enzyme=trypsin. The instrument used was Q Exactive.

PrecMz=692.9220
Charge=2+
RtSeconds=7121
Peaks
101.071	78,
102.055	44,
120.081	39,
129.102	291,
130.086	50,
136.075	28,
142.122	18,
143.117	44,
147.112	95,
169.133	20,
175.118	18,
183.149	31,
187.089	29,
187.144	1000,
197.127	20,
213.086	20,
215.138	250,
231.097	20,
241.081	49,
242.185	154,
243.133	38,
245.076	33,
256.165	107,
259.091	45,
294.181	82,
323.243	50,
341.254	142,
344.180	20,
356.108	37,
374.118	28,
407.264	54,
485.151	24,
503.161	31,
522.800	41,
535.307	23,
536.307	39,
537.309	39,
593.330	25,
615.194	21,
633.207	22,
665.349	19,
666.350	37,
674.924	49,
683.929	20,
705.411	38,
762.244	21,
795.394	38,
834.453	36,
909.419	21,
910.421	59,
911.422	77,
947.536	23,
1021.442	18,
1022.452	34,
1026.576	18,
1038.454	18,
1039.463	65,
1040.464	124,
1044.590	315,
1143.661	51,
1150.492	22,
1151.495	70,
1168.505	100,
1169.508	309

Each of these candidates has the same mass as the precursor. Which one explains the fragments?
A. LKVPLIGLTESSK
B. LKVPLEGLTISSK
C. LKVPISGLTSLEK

(B)
Totals of matched b and y ions: 8 for A, 10 for B and 8 for C.

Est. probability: 99%
Fragment annotation:
102.055: imm. E
129.102: y1-H2O
130.086: y1-NH3
147.112: y1
242.185: b2
323.243: b3-H2O
341.254: b3
522.800: y10 2+
535.307: y5
705.411: y7
834.453: y8
947.536: y9
1026.576: y10-H2O
1044.590: y10
1143.661: y11
Probable co-eluting peptide: TLEEDEEELFK (2+, m/z 691.32): b2 215.138, y2 294.181, b3 344.180, y3 407.264, y4 536.307, y5 665.349, y7 909.419, y8 1038.454